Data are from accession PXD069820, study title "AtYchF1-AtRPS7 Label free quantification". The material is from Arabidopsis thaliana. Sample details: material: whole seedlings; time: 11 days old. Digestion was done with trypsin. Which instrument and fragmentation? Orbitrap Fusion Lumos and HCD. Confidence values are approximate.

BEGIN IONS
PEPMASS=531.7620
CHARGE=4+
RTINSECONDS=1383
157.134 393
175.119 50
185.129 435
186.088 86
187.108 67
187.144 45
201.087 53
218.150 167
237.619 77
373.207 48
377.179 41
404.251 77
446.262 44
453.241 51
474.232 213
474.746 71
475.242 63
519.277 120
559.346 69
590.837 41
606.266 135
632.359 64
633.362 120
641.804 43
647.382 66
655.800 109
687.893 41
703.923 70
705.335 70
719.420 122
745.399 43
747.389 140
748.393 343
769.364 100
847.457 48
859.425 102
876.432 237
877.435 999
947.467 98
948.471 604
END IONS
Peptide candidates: {"RGTNEC[Carbamidomethyl]GIEHGVVAGLPSDR": 0.90}
Modified residues: carbamidomethylation on C6 | Matched intensity: 14% | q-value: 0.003 | Neutral mass: 2123.019 Da
Identified fragments:
175.12  y1
377.18  y3
474.23  y4
237.62  y4²⁺
606.27  b11²⁺
655.80  b12²⁺
705.34  b13²⁺
769.36  b15²⁺
Likely co-fragmented peptide: LAEDIDSAVK, 2+, precursor 530.78. Ions: b2 185.13, y4 404.25, y5 519.28, y6 632.36, y7 747.39, y8 876.43, y9 947.47